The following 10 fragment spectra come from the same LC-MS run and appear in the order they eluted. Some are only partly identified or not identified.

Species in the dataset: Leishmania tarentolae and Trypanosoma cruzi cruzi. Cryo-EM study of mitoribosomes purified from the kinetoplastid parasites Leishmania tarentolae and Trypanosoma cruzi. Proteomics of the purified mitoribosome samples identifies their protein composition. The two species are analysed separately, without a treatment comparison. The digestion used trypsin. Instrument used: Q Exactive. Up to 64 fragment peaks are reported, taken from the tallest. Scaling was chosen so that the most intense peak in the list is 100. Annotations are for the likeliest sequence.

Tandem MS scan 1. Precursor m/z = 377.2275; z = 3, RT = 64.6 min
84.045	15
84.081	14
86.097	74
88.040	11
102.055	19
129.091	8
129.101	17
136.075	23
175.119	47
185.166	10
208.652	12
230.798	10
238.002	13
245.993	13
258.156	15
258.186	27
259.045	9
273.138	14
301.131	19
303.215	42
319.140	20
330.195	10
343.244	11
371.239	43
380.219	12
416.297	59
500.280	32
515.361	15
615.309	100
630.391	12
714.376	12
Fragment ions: y1 175.12, y2 303.22, y3 416.30, y3 2+ 208.65, y4 515.36, y4 2+ 258.19, y5 630.39, y6 2+ 380.22, b2 258.16, b3 371.24, b4 500.28, b5 615.31, b6 714.38, a3 343.24, immonium E-H2O 84.05, immonium K-NH3 84.08, immonium L/I 86.10, immonium D 88.04, immonium E 102.06
Call: RTLEDVLKR, almost certain, 99%
Error: -0.7 ppm; Explained intensity: 78%

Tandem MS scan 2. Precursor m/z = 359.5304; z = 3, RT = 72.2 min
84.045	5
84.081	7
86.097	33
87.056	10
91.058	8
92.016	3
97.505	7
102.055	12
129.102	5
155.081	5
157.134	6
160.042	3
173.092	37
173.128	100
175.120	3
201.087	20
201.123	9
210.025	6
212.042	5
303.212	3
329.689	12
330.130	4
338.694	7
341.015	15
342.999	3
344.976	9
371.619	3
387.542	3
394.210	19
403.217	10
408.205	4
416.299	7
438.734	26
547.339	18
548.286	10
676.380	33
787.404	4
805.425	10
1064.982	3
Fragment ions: y2 303.21, y3 416.30, y4 547.34, y5 676.38, y5 2+ 338.69, y6 805.43, y6 2+ 403.22, y7 2+ 438.73, b2 201.12, y1-H2O 129.10, y5-H2O 2+ 329.69, y6-H2O 2+ 394.21, a2 173.13, internal AE-CO 173.09, internal AE 201.09, internal AEE 330.13, immonium E-H2O 84.05, immonium K-NH3 84.08, immonium L/I 86.10, immonium E 102.06
Call: SLAEEMLRK, almost certain, 99%
Error: -0.2 ppm; Explained intensity: 77%

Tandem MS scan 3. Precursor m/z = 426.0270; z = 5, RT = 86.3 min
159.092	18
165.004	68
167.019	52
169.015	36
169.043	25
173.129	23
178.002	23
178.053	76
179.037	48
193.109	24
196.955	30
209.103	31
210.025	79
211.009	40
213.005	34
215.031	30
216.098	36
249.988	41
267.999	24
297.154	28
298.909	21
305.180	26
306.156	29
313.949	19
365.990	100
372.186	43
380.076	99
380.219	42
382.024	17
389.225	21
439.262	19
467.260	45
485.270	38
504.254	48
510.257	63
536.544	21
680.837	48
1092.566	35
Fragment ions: y3 305.18, y7 2+ 389.23, y9 1092.57, y11 2+ 680.84, y13 3+ 510.26, b2 216.10, b4 372.19, b5 485.27, y7-H2O 2+ 380.22, b3-H2O 297.15, b5-H2O 467.26, internal PAH 306.16, immonium W 159.09
Call: NTVGLLPAHMWETDKKTGK, highly likely, 90%
Error: -0.2 ppm; Explained intensity: 31%

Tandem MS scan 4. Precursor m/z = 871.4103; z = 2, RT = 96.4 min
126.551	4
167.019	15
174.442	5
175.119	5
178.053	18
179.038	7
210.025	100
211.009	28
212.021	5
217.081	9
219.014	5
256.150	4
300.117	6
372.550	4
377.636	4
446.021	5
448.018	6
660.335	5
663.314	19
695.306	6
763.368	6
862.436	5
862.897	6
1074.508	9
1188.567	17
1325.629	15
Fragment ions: y1 175.12, y5 660.34, y8 1074.51, y9 1188.57, y10 1325.63, y10 2+ 663.31, y12 2+ 763.37, b2 217.08, b3-H2O 300.12, p-NH3 2+ 862.90
Call: SETVHNDWIEENLR, highly likely, 90%
Error: -0.4 ppm; Explained intensity: 30%

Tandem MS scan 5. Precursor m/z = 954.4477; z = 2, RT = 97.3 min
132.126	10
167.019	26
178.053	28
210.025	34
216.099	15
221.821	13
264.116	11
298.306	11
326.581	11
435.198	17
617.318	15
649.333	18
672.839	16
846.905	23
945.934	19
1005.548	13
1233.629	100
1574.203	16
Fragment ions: y3 435.20, y5 649.33, y8 1005.55, y10 1233.63, y10 2+ 617.32, y14 2+ 846.91, b2 216.10, y11-NH3 2+ 672.84, p-NH3 2+ 945.93
Call: NTTDDQPMDKLTLMER, highly likely, 90%
Error: +2.3 ppm; Explained intensity: 60%

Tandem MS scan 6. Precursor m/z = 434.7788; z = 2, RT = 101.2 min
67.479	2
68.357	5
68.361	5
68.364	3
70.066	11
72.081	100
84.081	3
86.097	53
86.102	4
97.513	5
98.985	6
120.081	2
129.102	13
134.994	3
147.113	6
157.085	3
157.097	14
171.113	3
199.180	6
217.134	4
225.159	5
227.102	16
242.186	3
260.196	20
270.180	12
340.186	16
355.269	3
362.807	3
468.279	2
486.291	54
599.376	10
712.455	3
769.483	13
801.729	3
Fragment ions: y1 147.11, y2 260.20, y4 486.29, y5 599.38, y6 712.46, y7 769.48, b2 157.10, b3 270.18, y4-H2O 468.28, a2 129.10, a3 242.19, internal GL 171.11, internal PE 227.10, internal LPE 340.19, immonium P 70.07, immonium V 72.08, immonium K-NH3 84.08, immonium L/I 86.10
Call: VGLLPELK, almost certain, 99%
Error: +0.1 ppm; Explained intensity: 85%

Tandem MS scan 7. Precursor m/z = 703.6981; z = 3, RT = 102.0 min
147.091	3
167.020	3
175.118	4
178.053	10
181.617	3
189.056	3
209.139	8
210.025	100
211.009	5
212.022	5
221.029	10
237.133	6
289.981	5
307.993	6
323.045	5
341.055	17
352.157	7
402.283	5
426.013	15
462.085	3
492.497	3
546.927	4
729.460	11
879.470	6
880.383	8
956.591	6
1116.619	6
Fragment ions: y1 175.12, y3 402.28, y6 729.46, y8 956.59, y9 1116.62, y15 2+ 879.47, b2 237.13, b3 352.16, b8 880.38, a2 209.14
Call: HVDPSTNELC(+57.02)NLDLVKVR, highly likely, 90%
Error: +1.9 ppm; Explained intensity: 25%

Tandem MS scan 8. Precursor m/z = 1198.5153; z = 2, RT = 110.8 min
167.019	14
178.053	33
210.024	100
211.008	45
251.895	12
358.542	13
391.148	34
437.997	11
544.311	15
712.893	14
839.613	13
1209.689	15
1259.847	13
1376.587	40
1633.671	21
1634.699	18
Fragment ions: y5 544.31, y13 1376.59, y15 1633.67, b3 391.15
Call: MMQMLQEQSGDDEDDVAQAVR, about even, 60% or something unlisted, about even, 40%

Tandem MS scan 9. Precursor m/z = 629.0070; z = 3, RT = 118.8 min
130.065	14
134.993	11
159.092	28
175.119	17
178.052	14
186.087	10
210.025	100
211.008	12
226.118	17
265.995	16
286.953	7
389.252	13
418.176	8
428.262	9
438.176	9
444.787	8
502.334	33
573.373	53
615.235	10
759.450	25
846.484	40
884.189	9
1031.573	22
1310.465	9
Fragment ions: y1 175.12, y3 389.25, y4 502.33, y5 573.37, y6 759.45, y7 846.48, y9 1031.57, b3 428.26, internal QG 186.09, internal PQ 226.12, immonium W 159.09
Call: KWLNSPQGQSWALTLR, almost certain, 99%
Error: -0.8 ppm; Explained intensity: 54%

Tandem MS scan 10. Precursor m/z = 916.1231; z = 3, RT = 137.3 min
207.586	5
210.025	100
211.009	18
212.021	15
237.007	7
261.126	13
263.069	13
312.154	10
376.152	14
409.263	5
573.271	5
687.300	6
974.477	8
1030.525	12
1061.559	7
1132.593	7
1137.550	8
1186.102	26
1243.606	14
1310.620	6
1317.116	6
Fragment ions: y9 1061.56, y10 1132.59, y18 2+ 1030.53, y21 2+ 1186.10, y22 2+ 1243.61, y23 2+ 1317.12, b2 261.13, b3 376.15, b6 687.30, b3-CH4SO 312.15
Call: IM(+15.99)DPDVISVDHYNVAQDVVQMLTK, highly likely, 90%
Error: +4.4 ppm; Explained intensity: 38%